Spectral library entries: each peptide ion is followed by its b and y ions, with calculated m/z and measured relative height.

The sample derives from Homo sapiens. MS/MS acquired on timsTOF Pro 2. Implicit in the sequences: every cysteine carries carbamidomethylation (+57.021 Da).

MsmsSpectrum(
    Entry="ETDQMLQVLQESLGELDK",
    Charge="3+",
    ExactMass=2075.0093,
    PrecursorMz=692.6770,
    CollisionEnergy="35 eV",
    masses=np.array([346.124,375.224,381.206,474.183,504.266,561.288,605.224,674.372,718.308,761.404,846.366,890.447,923.467,945.435,1018.505,1131.589]),
    heights=np.array([598,802,999,811,256,521,85,299,632,666,683,154,128,410,598,290]),
    ion=["b3","y3","y7^2","b4","y4","y5","b5","y6","b6","y7","b7","y8","y16^2","b8","y9","y10"]
)

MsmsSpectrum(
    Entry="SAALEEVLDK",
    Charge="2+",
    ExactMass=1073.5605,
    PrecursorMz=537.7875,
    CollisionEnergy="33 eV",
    masses=np.array([230.114,262.140,343.198,375.224,474.292,603.335,732.377,845.461,916.499]),
    heights=np.array([839,999,622,763,726,792,339,556,688]),
    ion=["b3","y2","b4","y3","y4","y5","y6","y7","y8"]
)

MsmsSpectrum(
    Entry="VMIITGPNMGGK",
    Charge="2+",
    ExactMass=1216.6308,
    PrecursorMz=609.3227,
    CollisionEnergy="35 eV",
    masses=np.array([231.116,344.200,392.196,506.239,558.332,603.292,660.313,712.406,761.361,874.445,987.529]),
    heights=np.array([676,360,428,346,383,473,248,473,999,691,330]),
    ion=["b2","b3","y4","y5","b5","y6","y7","b7","y8","y9","y10"]
)

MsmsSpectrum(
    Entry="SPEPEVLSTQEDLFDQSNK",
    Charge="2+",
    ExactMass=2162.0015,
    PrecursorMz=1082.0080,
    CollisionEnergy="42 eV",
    masses=np.array([540.230,591.273,639.298,738.342,752.383,839.415,851.426,940.462]),
    heights=np.array([612,505,999,290,505,398,591,817]),
    ion=["b5","y5","b6","y6","b7","b8","y7","b9"]
)

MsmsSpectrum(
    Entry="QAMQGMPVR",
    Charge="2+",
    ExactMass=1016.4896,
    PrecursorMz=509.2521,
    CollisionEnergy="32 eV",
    masses=np.array([371.240,502.281,559.302,687.361,744.317,818.401,889.438]),
    heights=np.array([346,999,368,496,346,699,315]),
    ion=["y3","y4","y5","y6","b7","y7","y8"]
)

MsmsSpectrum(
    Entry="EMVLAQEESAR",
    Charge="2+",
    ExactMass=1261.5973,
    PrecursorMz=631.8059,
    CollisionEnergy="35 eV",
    masses=np.array([333.188,591.273,719.332,790.369,903.453,1002.521]),
    heights=np.array([679,242,572,543,999,427]),
    ion=["y3","y5","y6","y7","y8","y9"]
)

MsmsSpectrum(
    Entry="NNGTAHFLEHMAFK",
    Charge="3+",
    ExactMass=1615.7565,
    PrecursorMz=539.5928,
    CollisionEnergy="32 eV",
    masses=np.array([294.181,365.218,458.199,496.259,561.260,580.289,595.258,633.318,662.299,694.843,751.864,762.360,855.411,875.444,1022.513,1159.572,1230.609]),
    heights=np.array([619,372,658,426,821,503,294,511,651,333,837,999,364,558,77,318,372]),
    ion=["y2","y3","b5","y4","b10^2","y9^2","b6","y5","b12^2","y12^2","y13^2","y6","b8","y7","y8","y9","y10"]
)

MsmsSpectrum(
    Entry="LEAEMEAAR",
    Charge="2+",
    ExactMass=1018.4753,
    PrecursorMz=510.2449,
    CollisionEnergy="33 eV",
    masses=np.array([243.134,246.156,314.171,317.193,446.236,577.276,706.319,777.356,906.399]),
    heights=np.array([196,261,224,277,436,599,326,999,253]),
    ion=["b2","y2","b3","y3","y4","y5","y6","y7","y8"]
)